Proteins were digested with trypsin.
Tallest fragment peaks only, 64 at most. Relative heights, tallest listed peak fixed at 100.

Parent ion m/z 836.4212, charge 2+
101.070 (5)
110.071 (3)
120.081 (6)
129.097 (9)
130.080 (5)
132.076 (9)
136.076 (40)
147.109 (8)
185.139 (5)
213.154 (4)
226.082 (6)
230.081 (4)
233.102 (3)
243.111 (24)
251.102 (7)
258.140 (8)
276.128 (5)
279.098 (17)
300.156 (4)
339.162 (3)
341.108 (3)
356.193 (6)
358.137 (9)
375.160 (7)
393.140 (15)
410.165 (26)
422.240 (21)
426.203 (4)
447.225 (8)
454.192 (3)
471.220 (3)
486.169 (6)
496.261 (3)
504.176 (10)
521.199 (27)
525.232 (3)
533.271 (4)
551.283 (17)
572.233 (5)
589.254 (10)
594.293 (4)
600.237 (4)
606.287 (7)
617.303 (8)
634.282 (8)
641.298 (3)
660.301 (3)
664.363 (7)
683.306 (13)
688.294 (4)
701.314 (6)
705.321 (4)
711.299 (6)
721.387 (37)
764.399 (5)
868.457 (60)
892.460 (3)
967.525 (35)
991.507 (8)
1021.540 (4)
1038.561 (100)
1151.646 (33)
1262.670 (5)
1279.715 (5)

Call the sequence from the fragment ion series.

The precursor ion (m/z 836.4212, charge 2+) has a neutral mass of 1670.828 Da.

Take water plus a proton (19.018) as the start and read the y series from the C-terminus:
y 422.240: +403.222 = a gap of unknown composition
y 551.283: +129.043 = E
y 664.363: +113.080 = L/I
y 721.387: +57.024 = G
y 868.457: +147.070 = F
y 967.525: +99.068 = V
y 1038.561: +71.036 = A
y 1151.646: +113.085 = L/I
y 1279.715: +128.069 = Q
The whole peptide (MH+) lies 392.12 above the last y ion, matching a gap of unknown composition

Series: b; read from: N-terminus; start: a proton (1.007):
b2 279.098: +278.091 = a gap (could be D + Y, or F + M, or M + M(+15.99), in either order)
b3 393.140: +114.042 = N
b4 521.199: +128.059 = Q
b5 634.282: +113.083 = L/I
b6 705.321: +71.039 = A

So far the sequence reads [278.091 Da]NQLAVFGLE[403.222 Da], with masses in place of the unread parts. Mass does not tell L from I, so L stands for either.

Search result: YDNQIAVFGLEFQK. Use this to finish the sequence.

278.091 = YD (calculated 278.090)
403.222 = FQK (calculated 403.222)
Calculated mass 1670.830 Da; observed 1670.828 Da.

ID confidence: very high, 99%
Matched peaks:
101.070  Imm-Q
120.081  Imm-F
136.076  Imm-Y
243.111  int(NQ)
251.102  a2+
279.098  b2+
300.156  int(GLE)
356.193  int(NQI)
358.137  int(DNQ)
393.140  b3+
422.240  y3+
447.225  int(FGLE)
471.220  int(DNQI)
504.176  b4-NH3+
521.199  b4+
533.271  y4-H2O+
551.283  y4+
606.287  a5+
634.282  b5+
664.363  y5+
688.294  b6-NH3+
705.321  b6+
721.387  y6+
868.457  y7+
967.525  y8+
1021.540  y9-NH3+
1038.561  y9+
1151.646  y10+
1262.670  y11-NH3+
1279.715  y11+